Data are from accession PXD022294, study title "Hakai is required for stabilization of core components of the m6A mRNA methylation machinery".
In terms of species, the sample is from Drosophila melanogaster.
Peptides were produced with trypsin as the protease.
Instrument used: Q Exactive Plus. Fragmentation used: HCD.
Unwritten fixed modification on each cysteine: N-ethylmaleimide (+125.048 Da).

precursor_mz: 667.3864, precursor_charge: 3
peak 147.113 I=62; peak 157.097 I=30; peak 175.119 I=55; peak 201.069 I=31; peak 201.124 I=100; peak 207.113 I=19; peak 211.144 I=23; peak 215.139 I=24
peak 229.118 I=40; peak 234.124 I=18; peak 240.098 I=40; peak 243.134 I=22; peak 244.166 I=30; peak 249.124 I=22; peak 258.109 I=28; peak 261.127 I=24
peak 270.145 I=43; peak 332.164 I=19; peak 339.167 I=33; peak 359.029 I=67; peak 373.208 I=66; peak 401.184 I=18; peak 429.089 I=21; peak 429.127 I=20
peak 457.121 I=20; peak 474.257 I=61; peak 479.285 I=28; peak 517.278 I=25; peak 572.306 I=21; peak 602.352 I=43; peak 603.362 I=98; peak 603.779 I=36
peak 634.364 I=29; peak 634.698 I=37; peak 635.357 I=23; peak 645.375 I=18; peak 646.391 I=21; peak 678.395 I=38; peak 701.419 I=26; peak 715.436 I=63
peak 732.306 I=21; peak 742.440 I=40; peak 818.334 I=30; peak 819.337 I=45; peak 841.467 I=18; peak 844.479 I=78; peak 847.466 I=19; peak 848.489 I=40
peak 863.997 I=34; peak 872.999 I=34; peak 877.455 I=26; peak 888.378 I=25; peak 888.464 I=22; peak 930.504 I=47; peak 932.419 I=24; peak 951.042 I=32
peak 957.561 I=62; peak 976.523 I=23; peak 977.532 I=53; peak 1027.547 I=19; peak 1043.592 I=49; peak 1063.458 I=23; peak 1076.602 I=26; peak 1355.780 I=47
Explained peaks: {"y1+": 147.113, "y3+": 373.208, "y4+": 474.257, "y5+": 602.352, "y6+": 715.436, "y7+": 844.479, "y8+": 957.561, "y8++": 479.285, "y12+": 1355.780, "y12++": 678.395, "y13++": 742.440, "y15++": 872.999, "y17++": 951.042, "y17+++": 634.364, "b2+": 157.097, "b5+": 517.278, "b6+": 645.375, "b9+": 930.504, "b10+": 1043.592, "y4-NH3++": 229.118, "y15-H2O++": 863.997, "TI internal": 215.139, "LE internal": 243.134, "y17+++ isotope": 634.698}
Best candidate: VGVNFKPSTILELKTPEK (very strong, 99%)
Mods: none | Molecular formula: C92H154N22O27 | Error: +1.0 ppm | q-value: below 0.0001 | Neutral mass: 1999.137 Da